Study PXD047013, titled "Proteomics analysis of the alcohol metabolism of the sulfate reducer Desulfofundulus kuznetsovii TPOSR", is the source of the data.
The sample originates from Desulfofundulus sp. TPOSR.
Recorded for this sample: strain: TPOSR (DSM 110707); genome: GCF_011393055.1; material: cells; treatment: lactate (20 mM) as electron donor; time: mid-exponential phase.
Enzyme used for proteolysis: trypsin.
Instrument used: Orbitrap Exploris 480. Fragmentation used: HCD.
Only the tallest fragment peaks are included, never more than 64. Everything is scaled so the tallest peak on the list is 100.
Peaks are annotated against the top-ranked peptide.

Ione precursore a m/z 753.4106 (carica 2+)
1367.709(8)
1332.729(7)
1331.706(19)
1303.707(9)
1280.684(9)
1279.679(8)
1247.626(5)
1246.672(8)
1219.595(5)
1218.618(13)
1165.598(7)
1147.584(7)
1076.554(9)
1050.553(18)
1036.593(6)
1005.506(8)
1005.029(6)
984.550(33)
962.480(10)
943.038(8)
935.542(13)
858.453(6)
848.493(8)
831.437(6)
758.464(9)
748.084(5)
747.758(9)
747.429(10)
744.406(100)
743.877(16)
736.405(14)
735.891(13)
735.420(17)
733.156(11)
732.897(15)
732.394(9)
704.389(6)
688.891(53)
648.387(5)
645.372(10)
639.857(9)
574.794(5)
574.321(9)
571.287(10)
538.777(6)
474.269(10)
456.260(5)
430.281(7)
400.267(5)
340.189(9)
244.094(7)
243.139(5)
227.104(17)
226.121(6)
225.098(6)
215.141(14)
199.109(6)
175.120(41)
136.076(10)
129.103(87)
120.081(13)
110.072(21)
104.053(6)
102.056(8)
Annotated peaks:
mz,ion
744.41,prec-H2O++
688.89,y13++
175.12,y1
1331.71,b13
735.42,y7
215.14,a2
935.54,y9
1218.62,b12
120.08,F immonium
571.29,b5
1076.55,b10
1303.71,a13
1005.51,b9
1246.67,y12-NH3
102.06,a1
1147.58,b11
430.28,y4
538.78,b10++
456.26,b4
648.39,y6
What it could be:
#1 EIGRDSLSFAAALR, probability 99%
PTMs: none; Chemical formula: C65H108N20O21; Precursor error: +4.6 ppm; Share of listed intensity explained: 42%; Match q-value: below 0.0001; Measured neutral mass: 1504.807 Da; Order taken from the database: I2-R4, S6-L7